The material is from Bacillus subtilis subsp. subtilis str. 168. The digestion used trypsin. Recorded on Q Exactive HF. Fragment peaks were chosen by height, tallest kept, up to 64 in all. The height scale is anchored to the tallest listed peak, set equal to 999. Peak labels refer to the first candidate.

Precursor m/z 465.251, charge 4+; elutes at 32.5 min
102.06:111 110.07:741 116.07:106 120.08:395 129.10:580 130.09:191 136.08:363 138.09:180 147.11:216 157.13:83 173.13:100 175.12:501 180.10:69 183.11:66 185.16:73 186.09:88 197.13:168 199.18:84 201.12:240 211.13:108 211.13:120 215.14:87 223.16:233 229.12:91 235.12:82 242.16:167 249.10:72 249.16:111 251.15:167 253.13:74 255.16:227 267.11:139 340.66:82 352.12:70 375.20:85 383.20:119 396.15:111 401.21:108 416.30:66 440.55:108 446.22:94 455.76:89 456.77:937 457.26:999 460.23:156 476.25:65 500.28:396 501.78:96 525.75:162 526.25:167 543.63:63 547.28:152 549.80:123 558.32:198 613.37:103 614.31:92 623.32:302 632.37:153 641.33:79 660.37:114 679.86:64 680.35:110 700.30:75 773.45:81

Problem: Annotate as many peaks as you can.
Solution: 102.06 = immonium E; 110.07 = immonium H; 175.12 = y(1); 186.09 = int. GGA; 375.20 = y(3); 383.20 = b(5)-H2O; 401.21 = b(5); 455.76 = y(8)²⁺; 476.25 = y(4); 500.28 = b(6); 547.28 = y(5); 549.80 = y(10)²⁺; 613.37 = b(7); 614.31 = y(11)-H2O²⁺; 623.32 = y(11)²⁺; 660.37 = y(6); 679.86 = y(12)²⁺; 773.45 = y(7)

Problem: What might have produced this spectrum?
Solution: KGGASVLM[+15.9949]STHILATAER (very strong, 99%)

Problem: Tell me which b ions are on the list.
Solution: b5, b6 and b7.

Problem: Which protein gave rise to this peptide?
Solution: ABC-type transporter ATP-binding protein EcsA (ecsA, P55339), residues 182 to 199.